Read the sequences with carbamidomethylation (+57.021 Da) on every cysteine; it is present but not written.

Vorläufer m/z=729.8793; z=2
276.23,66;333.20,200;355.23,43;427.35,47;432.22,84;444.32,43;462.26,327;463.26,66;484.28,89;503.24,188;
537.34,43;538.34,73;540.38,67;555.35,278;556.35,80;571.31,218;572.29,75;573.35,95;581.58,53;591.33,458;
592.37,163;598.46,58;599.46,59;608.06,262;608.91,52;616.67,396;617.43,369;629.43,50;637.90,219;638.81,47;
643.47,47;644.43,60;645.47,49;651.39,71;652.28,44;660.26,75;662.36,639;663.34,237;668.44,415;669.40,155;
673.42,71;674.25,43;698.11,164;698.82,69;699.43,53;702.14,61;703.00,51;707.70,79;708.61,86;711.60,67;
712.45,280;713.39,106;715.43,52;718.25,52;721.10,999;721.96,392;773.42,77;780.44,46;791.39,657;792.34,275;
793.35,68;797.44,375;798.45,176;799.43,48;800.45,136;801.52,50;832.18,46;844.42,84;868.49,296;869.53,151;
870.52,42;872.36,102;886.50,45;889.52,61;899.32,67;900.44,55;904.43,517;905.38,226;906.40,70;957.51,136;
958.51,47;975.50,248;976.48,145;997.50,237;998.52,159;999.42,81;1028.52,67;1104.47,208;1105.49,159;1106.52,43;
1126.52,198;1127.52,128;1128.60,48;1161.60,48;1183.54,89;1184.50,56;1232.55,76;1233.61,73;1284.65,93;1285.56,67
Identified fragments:
y3+	333.20
b3+	355.23
y4+	462.26
y4+ M+1	463.26
b4+	484.28
b5-H2O+	537.34
b5-NH3+	538.34
b5+	555.35
b5+ M+1	556.35
y5-H2O+	573.35
y5+	591.33
y5+ M+1	592.37
y11++	616.67
b6-NH3+	651.39
y6+	662.36
y6+ M+1	663.34
b6+	668.44
b6+ M+1	669.40
y12++	673.42
parent-H2O++	721.10
y7-H2O+	773.42
b7-NH3+	780.44
y7+	791.39
y7+ M+1	792.34
b7+	797.44
b7+ M+1	798.45
b8+	868.49
b8+ M+1	869.53
y8-H2O+	886.50
y8+	904.43
y8+ M+1	905.38
y9-H2O+	957.51
y9+	975.50
y9+ M+1	976.48
b9+	997.50
b9+ M+1	998.52
y10+	1104.47
y10+ M+1	1105.49
b10+	1126.52
b10+ M+1	1127.52
y11+	1232.55
y11+ M+1	1233.61
Plausible peptides:
* LLQEALEAEERGT, 0.99
PTMs: none
Elemental formula: C61H103N17O24
Monoisotopic mass: 1457.7362 Da
Precursor error: +5.4 ppm
Intensity explained: 64%
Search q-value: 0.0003
Measured neutral mass: 1457.744 Da
Specificity: one end was not made by the enzyme
Order not fixed by the main ion series: R11-T13

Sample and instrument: Recorded for this sample: run type: standard; material: synthetic tryptic peptide pool. Acquired on Orbitrap Fusion ETD with CID. Fragments were measured at unit resolution, so match them within 0.5 m/z. Material: synthetic peptides.